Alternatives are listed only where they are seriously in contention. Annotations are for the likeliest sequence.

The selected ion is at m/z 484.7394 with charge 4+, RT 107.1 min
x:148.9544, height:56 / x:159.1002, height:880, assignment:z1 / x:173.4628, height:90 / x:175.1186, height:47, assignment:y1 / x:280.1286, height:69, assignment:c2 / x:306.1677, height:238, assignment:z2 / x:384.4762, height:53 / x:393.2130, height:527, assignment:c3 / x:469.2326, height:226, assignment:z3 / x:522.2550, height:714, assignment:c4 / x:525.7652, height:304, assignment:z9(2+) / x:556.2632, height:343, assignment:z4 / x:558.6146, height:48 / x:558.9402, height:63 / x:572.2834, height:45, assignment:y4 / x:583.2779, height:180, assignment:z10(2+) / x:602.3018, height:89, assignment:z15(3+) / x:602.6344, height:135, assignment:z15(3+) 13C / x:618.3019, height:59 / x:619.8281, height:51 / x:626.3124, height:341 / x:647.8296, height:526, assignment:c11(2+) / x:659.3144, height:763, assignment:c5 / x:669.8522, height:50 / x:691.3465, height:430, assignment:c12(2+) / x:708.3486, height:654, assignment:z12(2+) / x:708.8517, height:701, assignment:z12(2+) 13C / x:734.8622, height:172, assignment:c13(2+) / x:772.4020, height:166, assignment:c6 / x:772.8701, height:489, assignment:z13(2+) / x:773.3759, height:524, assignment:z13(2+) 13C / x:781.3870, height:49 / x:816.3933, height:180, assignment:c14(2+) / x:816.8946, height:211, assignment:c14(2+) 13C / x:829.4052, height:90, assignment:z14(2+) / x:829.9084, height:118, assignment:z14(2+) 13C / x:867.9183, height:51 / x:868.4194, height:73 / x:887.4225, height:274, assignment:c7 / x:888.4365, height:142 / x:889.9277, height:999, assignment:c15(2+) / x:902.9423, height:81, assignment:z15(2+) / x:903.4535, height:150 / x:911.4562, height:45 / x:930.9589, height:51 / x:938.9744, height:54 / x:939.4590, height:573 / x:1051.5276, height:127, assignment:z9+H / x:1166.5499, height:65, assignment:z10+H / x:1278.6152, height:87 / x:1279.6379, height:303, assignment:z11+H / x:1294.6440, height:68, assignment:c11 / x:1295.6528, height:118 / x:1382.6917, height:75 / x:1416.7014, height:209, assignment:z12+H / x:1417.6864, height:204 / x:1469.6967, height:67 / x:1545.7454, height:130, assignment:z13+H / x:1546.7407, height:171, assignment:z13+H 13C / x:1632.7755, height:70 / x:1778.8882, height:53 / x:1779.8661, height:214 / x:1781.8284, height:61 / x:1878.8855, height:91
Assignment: DFIEHLDRPPGSSYFR (99%)
Modifications: none
Chemical formula: C88H126N24O26
Theoretical neutral mass: 1934.9275 Da
Precursor error: +0.5 ppm
Backbone bonds with an ion: 12 of 15
Taxon: Mus musculus

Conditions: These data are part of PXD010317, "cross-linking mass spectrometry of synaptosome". Sample from Mus musculus. Recorded for this sample: run type: fraction series; strain: C57BL/6; material: hippocampus; extract: synaptosome fraction; treatment: DSSO cross-linking; fraction: SCX fraction 19. Proteins were subjected to digestion with trypsin. Acquisition: ETD on LTQ Orbitrap Elite.